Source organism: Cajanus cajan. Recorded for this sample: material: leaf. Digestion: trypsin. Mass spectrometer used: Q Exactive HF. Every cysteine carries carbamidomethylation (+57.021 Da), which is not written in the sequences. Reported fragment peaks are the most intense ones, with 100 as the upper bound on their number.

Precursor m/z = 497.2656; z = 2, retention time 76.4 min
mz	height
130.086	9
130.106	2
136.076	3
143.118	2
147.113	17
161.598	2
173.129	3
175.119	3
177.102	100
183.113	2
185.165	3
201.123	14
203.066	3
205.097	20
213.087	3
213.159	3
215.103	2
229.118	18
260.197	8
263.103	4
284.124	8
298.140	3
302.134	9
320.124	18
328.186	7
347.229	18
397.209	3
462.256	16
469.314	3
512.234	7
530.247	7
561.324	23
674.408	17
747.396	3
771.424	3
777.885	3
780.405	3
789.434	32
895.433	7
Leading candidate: GFDLVDSIK 60%; else GFDVIDSIK 40%
The fragments do not clearly separate these candidates.
Ion assignments (best match):
147.113 → y1
260.197 → y2
347.229 → y3
462.256 → y4
561.324 → y5
674.408 → y6
789.434 → y7
205.097 → b2
320.124 → b3
130.086 → y1-NH3
771.424 → y7-H2O
177.102 → a2
173.129 → int. SI-CO
183.113 → int. SI-H2O
185.165 → int. LV-CO
201.123 → int. SI
203.066 → int. DS
213.159 → int. LV
215.103 → int. VD
229.118 → int. DL
263.103 → int. FD
284.124 → int. VDS-H2O
302.134 → int. VDS
328.186 → int. DLV